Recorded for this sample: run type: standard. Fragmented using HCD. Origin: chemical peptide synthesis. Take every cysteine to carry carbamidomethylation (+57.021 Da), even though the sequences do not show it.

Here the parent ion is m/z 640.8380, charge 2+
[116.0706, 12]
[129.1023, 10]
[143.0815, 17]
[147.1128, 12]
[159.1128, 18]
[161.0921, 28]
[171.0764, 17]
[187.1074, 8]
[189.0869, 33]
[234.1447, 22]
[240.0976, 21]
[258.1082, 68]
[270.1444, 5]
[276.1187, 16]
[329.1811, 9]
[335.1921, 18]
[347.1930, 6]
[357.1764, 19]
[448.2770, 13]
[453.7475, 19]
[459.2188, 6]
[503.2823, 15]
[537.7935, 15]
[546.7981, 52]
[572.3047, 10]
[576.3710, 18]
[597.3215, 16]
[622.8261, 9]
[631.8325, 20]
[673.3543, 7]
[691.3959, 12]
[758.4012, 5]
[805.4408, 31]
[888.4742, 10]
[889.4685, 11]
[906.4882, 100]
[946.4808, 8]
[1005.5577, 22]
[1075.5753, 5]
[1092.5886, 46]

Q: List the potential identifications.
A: STSVTNDKLTSK (prob. 99%)

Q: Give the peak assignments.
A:
* 129.1023 = y_1-H2O
* 147.1128 = y_1
* 159.1128 = int SV-CO
* 161.0921 = a_2
* 171.0764 = b_2-H2O
* 187.1074 = int SV
* 189.0869 = b_2
* 234.1447 = y_2
* 258.1082 = b_3-H2O
* 276.1187 = b_3
* 335.1921 = y_3
* 357.1764 = b_4-H2O
* 448.2770 = y_4
* 453.7475 = y_8++
* 459.2188 = int TNDK
* 503.2823 = y_9++
* 537.7935 = y_10-H2O++
* 546.7981 = y_10++
* 576.3710 = y_5
* 597.3215 = y_11++
* 631.8325 = precursor-H2O++
* 691.3959 = y_6
* 805.4408 = y_7
* 888.4742 = y_8-H2O
* 889.4685 = y_8-NH3
* 906.4882 = y_8
* 946.4808 = b_9
* 1005.5577 = y_9
* 1092.5886 = y_10

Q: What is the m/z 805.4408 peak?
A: At m/z 805.4408: y_7, corresponding to the last 7 residues (NDKLTSK), charge 1+.

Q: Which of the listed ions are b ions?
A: b2, b3 and b9.

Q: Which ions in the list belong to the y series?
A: y1, y2, y3, y4, y5, y6, y7, y8, y9, y10 and y11.

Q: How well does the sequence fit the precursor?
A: Expected m/z 640.8383; deviation -0.4 ppm.